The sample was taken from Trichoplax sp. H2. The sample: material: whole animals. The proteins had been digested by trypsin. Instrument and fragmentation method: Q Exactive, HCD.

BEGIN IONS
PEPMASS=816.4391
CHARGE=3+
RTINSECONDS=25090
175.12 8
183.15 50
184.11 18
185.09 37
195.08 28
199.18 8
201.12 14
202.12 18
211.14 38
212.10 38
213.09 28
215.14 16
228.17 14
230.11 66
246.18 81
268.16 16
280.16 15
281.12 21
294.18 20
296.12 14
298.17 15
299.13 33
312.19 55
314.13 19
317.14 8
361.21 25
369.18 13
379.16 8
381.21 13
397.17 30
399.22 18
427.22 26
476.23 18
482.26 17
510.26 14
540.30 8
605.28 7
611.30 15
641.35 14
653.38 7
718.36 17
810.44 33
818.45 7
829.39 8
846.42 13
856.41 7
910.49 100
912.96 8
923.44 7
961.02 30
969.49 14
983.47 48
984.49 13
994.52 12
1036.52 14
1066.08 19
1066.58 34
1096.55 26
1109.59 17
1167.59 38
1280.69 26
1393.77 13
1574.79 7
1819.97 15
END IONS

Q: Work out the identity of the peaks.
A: [(246.18, "y2 +VK"), (361.21, "y3 +D"), (476.23, "y4 +D"), (605.28, "y5 +E"), (718.36, "y6 +I"), (846.42, "y7 +Q"), (983.47, "y8 +H"), (1096.55, "y9 +L"), (1167.59, "y10 +A"), (1393.77, "y12 +LL"), (818.45, "y14²⁺ +EL"), (1819.97, "y16 +PS"), (910.49, "y16²⁺"), (961.02, "y17²⁺ +T"), (1066.08, "y19²⁺ +PL"), (1109.59, "y20²⁺ +S"), (230.11, "b2 +QT"), (317.14, "b3 +S"), (1280.69, "b12"), (228.17, "y2-H2O"), (829.39, "y7-NH3"), (212.10, "b2-H2O"), (213.09, "b2-NH3"), (299.13, "b3-H2O"), (397.17, "b4-NH3"), (510.26, "b5-NH3"), (611.30, "b6-NH3"), (923.44, "b9-H2O"), (1036.52, "b10-H2O"), (202.12, "a2"), (810.44, "precursor-H2O³⁺"), (183.15, "int. PL-CO"), (185.09, "int. SP"), (211.14, "int. PL"), (215.14, "int. LT"), (280.16, "int. SPL-H2O"), (294.18, "int. PLT-H2O"), (296.12, "int. PSE-H2O"), (298.17, "int. SPL"), (312.19, "int. PLT"), (314.13, "int. PSE"), (399.22, "int. TSPL"), (427.22, "int. PSEL"), (540.30, "int. PSELL"), (653.38, "int. PSELLL"), (1066.58, "y19²⁺ M+1")]

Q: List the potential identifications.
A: QTSPLTPSELLLALHQIEDDVK
Confidence: confident, 99%

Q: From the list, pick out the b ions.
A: b2, b3 and b12.

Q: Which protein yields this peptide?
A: Symplekin (TRIADDRAFT_57101, B3S0M3, Trichoplax adhaerens), residues 865 to 886.

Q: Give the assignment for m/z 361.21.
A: At m/z 361.21: y3, corresponding to the last 3 residues (DVK), charge 1+.